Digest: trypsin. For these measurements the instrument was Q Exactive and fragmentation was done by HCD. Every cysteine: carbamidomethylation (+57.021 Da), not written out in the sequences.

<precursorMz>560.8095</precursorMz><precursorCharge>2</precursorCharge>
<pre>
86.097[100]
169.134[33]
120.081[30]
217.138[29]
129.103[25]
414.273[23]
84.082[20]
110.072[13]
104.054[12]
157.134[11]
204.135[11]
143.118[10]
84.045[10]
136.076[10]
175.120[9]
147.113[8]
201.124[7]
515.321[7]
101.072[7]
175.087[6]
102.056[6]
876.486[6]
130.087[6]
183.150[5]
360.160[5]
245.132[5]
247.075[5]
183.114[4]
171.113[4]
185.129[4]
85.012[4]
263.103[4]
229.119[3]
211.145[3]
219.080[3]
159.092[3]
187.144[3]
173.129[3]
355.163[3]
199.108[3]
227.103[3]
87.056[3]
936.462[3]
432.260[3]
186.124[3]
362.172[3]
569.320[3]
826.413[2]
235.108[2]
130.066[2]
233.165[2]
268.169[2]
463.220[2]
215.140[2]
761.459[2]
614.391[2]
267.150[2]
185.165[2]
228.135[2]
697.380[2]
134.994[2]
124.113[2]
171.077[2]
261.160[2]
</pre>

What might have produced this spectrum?
IMDFVTPIGK
Reliability: very high, 99%

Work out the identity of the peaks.
84.082 = imm K-NH3; 86.097 = imm L/I; 104.054 = imm M; 120.081 = imm F; 129.103 = y1-H2O; 130.087 = y1-NH3; 143.118 = int. IG-CO; 147.113 = y1; 171.113 = int. IG; 173.129 = int. VT-CO; 183.114 = int. VT-H2O; 183.150 = int. PI-CO; 186.124 = y2-H2O; 199.108 = int. TP; 201.124 = int. VT; 204.135 = y2; 211.145 = int. PI; 217.138 = a2; 219.080 = int. MD-CO; 235.108 = int. DF-CO; 245.132 = b2; 247.075 = int. MD; 263.103 = int. DF; 268.169 = int. PIG; 360.160 = b3; 362.172 = int. DFV; 414.273 = y4; 463.220 = int. DFVT; 515.321 = y5; 614.391 = y6; 761.459 = y7; 876.486 = y8